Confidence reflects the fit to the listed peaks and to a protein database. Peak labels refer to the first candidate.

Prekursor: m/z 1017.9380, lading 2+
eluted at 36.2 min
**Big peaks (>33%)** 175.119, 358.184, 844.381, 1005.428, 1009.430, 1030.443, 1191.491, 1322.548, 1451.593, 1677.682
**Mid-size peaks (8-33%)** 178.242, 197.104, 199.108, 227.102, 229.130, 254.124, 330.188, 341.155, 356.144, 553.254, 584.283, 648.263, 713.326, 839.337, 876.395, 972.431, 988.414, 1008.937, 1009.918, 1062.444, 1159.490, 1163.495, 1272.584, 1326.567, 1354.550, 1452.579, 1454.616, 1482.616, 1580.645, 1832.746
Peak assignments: 175.119 y1 +R | 553.254 y4 +C(cam)FA | 844.381 y6 +YQ | 1030.443 y8 +GE | 1159.490 y9 +E | 1322.548 y10 +Y | 1451.593 y11 +E | 1580.645 y12 +E | 1677.682 y13 +P | 839.337 y13²⁺ | 358.184 b4 | 584.283 b6 +PE | 713.326 b7 +E | 876.395 b8 +Y | 1005.428 b9 +E | 1062.444 b10 +G | 1191.491 b11 +E | 1354.550 b12 +Y | 1482.616 b13 +Q | 229.130 y2-NH3 | 341.155 b4-NH3 | 988.414 b9-NH3 | 330.188 a4 | 1163.495 a11 | 1326.567 a12 | 1454.616 a13 | 1008.937 precursor-H2O²⁺ | 1009.430 precursor-NH3²⁺ | 199.108 int PE-CO | 227.102 int PE | 356.144 int PEE
Possible identities:
1. SGGRPEEYEGEYQC(cam)FAR: secure, 99%
Formula: C86H123N25O31S
Monoisotopic mass: 2033.8538 Da
Precursor mass error: +3.8 ppm
Matched intensity: 87%
Protein: Neurofascin (Nfasc, Q810U3)
Protein positions: 105-121
Protein's organism: Mus musculus
Precursor neutral mass: 2033.861 Da

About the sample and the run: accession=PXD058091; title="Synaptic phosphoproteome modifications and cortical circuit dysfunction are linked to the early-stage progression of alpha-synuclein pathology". Source organism: Mus musculus. The sample: strain: C57; material: sensorimotor cortex homogenate; treatment: alpha-synuclein preformed fibrils; time: 3 months post-injection; extract: phosphopeptide enrichment (PolyMAC). The proteins underwent trypsin digestion. Instrument: Orbitrap Fusion Lumos; fragmentation: HCD.